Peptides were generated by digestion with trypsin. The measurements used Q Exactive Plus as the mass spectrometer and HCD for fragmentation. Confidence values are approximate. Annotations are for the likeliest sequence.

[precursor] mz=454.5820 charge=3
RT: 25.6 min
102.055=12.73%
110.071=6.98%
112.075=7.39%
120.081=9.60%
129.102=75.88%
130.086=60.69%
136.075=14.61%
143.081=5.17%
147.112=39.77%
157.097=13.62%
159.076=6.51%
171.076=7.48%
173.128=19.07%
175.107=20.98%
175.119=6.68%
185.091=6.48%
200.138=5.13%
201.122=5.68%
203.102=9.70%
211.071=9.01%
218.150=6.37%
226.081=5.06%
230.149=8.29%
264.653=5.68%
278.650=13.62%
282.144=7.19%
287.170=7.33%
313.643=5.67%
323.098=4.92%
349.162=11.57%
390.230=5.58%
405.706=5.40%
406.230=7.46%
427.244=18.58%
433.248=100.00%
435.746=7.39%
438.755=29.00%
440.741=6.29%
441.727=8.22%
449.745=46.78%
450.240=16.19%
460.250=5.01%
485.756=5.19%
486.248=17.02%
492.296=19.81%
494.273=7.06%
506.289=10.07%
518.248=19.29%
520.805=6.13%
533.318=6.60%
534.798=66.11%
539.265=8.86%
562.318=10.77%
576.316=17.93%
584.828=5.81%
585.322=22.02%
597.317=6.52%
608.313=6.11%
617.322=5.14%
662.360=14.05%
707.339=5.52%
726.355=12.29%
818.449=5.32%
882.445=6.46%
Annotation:
102.055	imm(E)
129.102	y1-H2O
130.086	y1-NH3
147.112	y1
230.149	y2-CH4SO
278.650	b4++
287.170	y3-CH4SO
406.230	b7++
433.248	prec-CH4SO+++
440.741	b8-H2O++
449.745	b8++
506.289	b9++
534.798	b10++
539.265	b4-NH3
608.313	b11++
Assignment: RRNELAASIGM(ox)K
Certainty: confident, 99%
Elemental formula: C55H100N20O18S
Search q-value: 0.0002
Measured neutral mass: 1360.724 Da